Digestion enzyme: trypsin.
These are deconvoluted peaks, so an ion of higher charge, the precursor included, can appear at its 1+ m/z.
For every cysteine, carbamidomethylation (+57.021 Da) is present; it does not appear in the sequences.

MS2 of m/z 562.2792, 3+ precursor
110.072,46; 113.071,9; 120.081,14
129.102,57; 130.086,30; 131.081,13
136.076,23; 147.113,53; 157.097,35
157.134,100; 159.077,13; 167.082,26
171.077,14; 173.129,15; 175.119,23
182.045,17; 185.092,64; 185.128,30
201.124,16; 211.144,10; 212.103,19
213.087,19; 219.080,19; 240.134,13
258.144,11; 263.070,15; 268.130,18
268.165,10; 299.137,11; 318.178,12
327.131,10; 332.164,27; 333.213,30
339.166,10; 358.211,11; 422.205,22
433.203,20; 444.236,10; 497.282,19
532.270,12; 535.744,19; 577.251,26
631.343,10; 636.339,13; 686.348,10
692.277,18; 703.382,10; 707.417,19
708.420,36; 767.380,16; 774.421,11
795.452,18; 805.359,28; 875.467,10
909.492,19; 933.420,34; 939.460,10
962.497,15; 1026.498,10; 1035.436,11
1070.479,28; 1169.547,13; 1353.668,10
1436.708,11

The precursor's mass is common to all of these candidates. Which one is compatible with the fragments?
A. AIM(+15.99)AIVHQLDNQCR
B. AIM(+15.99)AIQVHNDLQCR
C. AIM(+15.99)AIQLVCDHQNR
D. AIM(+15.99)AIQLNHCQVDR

AIM(+15.99)AIVHQLDNQCR, choice A.

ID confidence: 99%
Ion assignments: 175.119 -> y1, 577.251 -> y4, 692.277 -> y5, 805.359 -> y6, 933.420 -> y7, 1070.479 -> y8, 535.744 -> y8^2+, 1169.547 -> y9, 1353.668 -> y11, 185.128 -> b2, 332.164 -> b3, 497.282 -> b9^2+, 1436.708 -> y12-64, 268.165 -> b3-64, 157.134 -> a2, 110.072 -> imm(H)